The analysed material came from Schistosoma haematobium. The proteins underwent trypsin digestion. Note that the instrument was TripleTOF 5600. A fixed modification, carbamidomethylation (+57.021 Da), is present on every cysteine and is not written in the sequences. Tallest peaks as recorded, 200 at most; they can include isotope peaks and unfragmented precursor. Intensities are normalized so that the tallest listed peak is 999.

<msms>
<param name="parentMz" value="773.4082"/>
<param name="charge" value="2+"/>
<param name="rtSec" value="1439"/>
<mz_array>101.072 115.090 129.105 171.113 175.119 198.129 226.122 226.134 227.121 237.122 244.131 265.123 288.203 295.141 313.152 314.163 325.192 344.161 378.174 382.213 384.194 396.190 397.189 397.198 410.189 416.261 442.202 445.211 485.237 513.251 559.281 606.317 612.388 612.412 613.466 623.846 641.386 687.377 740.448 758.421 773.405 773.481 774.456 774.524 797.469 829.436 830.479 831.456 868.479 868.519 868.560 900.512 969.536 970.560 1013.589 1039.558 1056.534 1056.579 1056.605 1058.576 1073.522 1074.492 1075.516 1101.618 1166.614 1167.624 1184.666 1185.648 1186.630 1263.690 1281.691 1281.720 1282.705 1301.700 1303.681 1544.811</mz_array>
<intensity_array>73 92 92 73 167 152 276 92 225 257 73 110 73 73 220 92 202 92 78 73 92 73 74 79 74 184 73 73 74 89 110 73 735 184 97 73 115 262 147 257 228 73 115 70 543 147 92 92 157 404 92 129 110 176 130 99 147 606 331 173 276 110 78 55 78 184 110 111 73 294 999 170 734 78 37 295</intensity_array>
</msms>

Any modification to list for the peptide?
No.

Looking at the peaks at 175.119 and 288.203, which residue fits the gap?
The interval measures 113.084 and matches leucine or isoleucine (L/I), residue mass 113.084.

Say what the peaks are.
y12 (1281.69) | y5 (612.39) | y12 iso1 (1282.71) | y10 (1056.58) | y7 (797.47) | y12-H2O (1263.69) | a2 (237.12) | parent++ (773.41) | internal PQS (313.15) | y3 (416.26) | y11-NH3 (1167.62) | y1 (175.12) | y6 (740.45) | b2 (265.12) | y9 (969.54) | y10-NH3 (1039.56) | b3-H2O (344.16) | y11-H2O (1166.61) | internal PQSTA (485.24) | imm. Q (101.07) | y2 (288.20) | internal PQS-H2O (295.14)

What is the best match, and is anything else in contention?
  TYPQSTAGQPVQLR - 99%